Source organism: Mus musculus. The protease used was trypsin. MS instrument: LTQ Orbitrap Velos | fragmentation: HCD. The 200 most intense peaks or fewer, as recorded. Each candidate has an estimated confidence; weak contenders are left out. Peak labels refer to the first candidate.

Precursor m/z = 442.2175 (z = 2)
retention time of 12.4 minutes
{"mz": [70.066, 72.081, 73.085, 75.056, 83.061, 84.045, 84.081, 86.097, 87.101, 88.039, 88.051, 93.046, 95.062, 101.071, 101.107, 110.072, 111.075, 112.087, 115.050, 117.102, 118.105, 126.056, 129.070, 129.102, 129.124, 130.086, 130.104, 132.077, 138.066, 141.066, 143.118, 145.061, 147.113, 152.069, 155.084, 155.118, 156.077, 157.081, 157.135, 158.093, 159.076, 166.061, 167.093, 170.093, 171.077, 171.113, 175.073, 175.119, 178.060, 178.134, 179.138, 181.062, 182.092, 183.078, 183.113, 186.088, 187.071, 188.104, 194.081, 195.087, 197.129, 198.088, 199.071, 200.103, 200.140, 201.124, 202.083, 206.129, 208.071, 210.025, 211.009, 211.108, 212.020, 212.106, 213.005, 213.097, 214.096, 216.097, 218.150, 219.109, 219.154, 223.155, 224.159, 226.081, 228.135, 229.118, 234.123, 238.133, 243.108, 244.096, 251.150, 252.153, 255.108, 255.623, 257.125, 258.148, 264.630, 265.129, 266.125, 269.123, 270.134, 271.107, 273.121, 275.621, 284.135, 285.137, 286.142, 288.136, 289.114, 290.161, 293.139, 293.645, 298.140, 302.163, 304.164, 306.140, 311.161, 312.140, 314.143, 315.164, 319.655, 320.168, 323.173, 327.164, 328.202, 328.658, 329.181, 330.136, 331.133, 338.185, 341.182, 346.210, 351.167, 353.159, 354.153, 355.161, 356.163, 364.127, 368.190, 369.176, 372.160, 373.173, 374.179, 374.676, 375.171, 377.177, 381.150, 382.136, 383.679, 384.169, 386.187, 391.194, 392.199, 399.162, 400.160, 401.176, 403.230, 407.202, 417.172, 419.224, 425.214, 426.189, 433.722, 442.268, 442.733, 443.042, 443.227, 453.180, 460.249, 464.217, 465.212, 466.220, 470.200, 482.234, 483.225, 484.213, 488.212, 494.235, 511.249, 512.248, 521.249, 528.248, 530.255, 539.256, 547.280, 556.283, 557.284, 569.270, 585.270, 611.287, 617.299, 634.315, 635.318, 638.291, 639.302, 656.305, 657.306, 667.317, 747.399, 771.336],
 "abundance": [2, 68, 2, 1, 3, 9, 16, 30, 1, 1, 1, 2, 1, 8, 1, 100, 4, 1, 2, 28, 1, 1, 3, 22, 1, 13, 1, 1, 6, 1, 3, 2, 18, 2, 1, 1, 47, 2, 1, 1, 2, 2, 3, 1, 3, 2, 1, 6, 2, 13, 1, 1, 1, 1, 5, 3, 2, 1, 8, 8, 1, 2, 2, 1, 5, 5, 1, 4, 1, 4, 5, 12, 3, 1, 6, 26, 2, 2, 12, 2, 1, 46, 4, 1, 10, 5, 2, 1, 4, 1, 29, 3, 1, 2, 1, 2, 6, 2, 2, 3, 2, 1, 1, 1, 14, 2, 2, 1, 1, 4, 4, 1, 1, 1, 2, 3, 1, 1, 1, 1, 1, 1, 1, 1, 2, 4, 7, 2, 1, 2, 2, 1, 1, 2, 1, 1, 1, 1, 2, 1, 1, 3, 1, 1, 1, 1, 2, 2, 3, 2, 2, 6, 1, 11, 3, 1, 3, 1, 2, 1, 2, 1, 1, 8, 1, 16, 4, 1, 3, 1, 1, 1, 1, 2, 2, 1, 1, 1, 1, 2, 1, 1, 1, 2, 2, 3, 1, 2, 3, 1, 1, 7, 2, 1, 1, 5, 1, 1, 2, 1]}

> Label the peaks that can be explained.
156.08 [y1+ +H]; 213.10 [y2+ +G]; 284.14 [y3+ +A]; 399.16 [y4+ +D]; 512.25 [y5+ +L]; 569.27 [y6+ +G]; 656.31 [y7+ +S]; 328.66 [y7++]; 228.14 [b2+ +VQ]; 315.16 [b3+ +S]; 138.07 [y1-H2O+]; 195.09 [y2-H2O+]; 266.13 [y3-H2O+]; 381.15 [y4-H2O+]; 494.24 [y5-H2O+]; 638.29 [y7-H2O+]; 319.66 [y7-H2O++]; 383.68 [y8-H2O++]; 384.17 [y8-NH3++]; 211.11 [b2-NH3+]; 298.14 [b3-NH3+]; 355.16 [b4-NH3+]; 200.14 [a2+]; 143.12 [internal-GL-CO]; 145.06 [internal-SG]; 159.08 [internal-DA-CO]; 171.11 [internal-GL]; 187.07 [internal-DA]; 188.10 [internal-QS-CO]; 198.09 [internal-QS-H2O]; 201.12 [internal-LD-CO]; 216.10 [internal-QS]; 229.12 [internal-LD]; 255.11 [internal-QSG-H2O]; 258.15 [internal-SGL]; 273.12 [internal-QSG]; 286.14 [internal-GLD]; 373.17 [internal-SGLD]; 72.08 [immonium V]; 84.05 [immonium Q-NH3]; 86.10 [immonium L/I]; 88.04 [immonium D]; 101.07 [immonium Q]; 110.07 [immonium H]; 73.09 [immonium V isotope]; 87.10 [immonium L/I isotope]; 111.08 [immonium H isotope]; 157.08 [y1+ isotope]; 285.14 [y3+ isotope]; 374.18 [internal-SGLD isotope]; 657.31 [y7+ isotope]

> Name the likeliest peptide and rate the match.
#1 VQSGLDAGH, 0.99